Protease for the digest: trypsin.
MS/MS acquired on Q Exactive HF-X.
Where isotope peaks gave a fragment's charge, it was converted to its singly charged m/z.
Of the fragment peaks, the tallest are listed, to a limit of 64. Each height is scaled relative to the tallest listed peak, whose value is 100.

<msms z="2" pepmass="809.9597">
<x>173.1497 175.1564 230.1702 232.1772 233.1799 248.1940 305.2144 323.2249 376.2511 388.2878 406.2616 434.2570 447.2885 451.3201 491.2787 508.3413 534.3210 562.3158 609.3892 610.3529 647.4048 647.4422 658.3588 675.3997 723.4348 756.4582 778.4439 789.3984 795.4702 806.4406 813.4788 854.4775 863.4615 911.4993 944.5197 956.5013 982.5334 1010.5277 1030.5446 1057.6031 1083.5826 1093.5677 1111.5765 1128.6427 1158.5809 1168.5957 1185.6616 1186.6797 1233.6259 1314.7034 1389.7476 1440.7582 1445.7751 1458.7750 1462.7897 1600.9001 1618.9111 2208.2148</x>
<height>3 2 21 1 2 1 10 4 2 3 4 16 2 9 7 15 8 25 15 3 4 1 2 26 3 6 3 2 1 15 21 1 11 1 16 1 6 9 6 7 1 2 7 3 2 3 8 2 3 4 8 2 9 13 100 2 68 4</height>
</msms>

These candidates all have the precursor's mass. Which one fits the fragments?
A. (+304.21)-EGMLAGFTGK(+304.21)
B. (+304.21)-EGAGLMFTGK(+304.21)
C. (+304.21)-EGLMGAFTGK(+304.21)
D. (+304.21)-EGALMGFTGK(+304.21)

D, peptide (+304.21)-EGALMGFTGK(+304.21). How many b and y ions match? 14 for A, 14 for B, 12 for C and 18 for D.

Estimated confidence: 99%
What each peak is: 1618.91 = precursor+, 675.40 = b4+, 562.32 = b3+, 813.48 = y5+, 434.26 = b1+, 944.52 = y6+, 609.39 = y3+, 806.44 = b5+, 508.34 = y2+, 863.46 = b6+, 305.21 = cleaved tag, 1010.53 = b7+, 451.32 = y1+, 534.32 = a3+, 1185.66 = y9+, 491.28 = b2+, 1057.60 = y7+, 1111.58 = b8+, 756.46 = y4+, 982.53 = a7+, 647.40 = a4+, 406.26 = a1+, 1168.60 = b9+, 1128.64 = y8+, 778.44 = a5+, 1093.57 = b8-H2O+, 1083.58 = a8+, 795.47 = y5-H2O+